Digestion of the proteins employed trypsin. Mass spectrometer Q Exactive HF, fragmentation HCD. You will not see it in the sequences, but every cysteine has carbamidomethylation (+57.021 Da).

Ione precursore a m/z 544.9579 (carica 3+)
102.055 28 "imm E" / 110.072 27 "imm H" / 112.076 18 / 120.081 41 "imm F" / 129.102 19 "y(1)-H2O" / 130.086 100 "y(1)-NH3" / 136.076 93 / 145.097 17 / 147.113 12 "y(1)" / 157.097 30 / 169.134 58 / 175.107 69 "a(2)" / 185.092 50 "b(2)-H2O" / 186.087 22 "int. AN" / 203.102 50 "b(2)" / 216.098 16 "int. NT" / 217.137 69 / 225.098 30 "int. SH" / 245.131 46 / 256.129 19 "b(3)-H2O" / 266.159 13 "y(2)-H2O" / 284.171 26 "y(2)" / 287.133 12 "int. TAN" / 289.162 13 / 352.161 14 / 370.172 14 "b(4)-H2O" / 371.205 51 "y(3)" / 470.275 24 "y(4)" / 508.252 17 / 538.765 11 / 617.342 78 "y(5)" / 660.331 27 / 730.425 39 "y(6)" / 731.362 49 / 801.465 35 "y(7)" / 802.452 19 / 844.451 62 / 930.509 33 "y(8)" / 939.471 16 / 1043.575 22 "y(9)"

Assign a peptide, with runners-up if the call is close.
TTANTTLEAIFVSHK
Conf.: 99%
Also possible: nothing close